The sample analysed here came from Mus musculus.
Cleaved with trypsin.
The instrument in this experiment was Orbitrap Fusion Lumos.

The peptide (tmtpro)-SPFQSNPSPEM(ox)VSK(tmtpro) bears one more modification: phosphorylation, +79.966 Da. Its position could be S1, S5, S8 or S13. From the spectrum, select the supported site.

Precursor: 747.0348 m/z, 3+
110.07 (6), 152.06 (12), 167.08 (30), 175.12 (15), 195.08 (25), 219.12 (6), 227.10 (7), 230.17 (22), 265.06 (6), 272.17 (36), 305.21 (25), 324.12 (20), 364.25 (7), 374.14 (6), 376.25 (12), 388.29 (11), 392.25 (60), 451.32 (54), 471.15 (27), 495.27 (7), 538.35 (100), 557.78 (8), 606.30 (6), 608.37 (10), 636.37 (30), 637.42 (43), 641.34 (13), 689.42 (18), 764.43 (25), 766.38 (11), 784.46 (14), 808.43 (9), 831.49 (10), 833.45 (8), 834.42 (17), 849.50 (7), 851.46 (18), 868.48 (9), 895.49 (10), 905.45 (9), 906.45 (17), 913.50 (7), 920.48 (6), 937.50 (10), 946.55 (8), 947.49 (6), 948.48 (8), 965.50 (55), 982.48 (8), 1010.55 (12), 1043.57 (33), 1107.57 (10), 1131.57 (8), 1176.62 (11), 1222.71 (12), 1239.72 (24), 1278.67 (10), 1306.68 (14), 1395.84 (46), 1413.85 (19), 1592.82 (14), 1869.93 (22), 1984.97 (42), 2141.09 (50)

Modification site S8, peptide (tmtpro)-SPFQSNPS(ph)PEM(ox)VSK(tmtpro). It is S8, and not S5, that fits b5 at 851.46 and b6 at 965.50. Take y2 at 538.35, y3 at 637.42 and y4 at 784.46: this evidence fits S8 and not S13. It is S8, and not S1, that fits b1 at 392.25, b3 at 636.37 and b6 at 965.50.

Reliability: confident
Peak annotations:
227.10	PE internal
265.06	PS(ph) internal
305.21	tag ion
364.25	a1
374.14	PEM(ox) internal
392.25	b1
451.32	y1
538.35	y2
608.37	a3
636.37	b3
637.42	y3
764.43	b4
784.46	y4
833.45	b5-H2O
849.50	y5-CH4SO
851.46	b5
895.49	y5-H2O
913.50	y5
937.50	a6
946.55	y6-CH4SO
947.49	b6-H2O
948.48	b6-NH3
965.50	b6
1010.55	y6
1131.57	b8-H3PO4
1176.62	y8-H3PO4